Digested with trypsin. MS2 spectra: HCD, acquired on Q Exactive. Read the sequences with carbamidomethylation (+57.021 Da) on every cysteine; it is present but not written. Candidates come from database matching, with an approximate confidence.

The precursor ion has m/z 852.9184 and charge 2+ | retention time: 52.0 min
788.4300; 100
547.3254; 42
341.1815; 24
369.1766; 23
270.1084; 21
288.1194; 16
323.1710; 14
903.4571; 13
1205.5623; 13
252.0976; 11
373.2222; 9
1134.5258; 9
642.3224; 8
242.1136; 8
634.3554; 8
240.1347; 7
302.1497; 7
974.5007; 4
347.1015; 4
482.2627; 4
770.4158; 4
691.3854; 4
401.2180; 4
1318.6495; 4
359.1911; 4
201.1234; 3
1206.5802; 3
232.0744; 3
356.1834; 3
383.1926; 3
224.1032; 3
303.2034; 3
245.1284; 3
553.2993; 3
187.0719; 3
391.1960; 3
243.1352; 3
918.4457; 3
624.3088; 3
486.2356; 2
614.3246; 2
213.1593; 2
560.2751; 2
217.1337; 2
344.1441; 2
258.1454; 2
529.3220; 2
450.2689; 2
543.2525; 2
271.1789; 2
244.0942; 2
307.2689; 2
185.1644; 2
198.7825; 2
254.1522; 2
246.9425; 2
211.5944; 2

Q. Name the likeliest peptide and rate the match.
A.
1. EGTVLACADPGSPFGVK, 99%

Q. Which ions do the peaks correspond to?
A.
788.4300: y8
547.3254: y5
369.1766: b4-H2O
270.1084: b3-H2O
288.1194: b3
903.4571: y9
1205.5623: y12
1134.5258: y11
242.1136: internal-PGS
634.3554: y6
240.1347: internal-GTV-H2O
302.1497: internal-PFG
974.5007: y10
347.1015: internal-CAD
482.2627: b5-H2O
770.4158: y8-H2O
691.3854: y7
401.2180: internal-PFGV
1318.6495: y13
201.1234: internal-TV
232.0744: internal-AC
224.1032: internal-PGS-H2O
303.2034: y3
245.1284: internal-PF
553.2993: b6-H2O
187.0719: b2
486.2356: internal-PGSPF
213.1593: internal-VL
217.1337: internal-PF-CO
258.1454: internal-GTV
450.2689: y4
185.1644: internal-VL-CO

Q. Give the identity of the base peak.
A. The ion at m/z 788.4300 is y8, corresponding to the last 8 residues (PGSPFGVK), charge 1+.

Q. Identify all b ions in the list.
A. b2 and b3.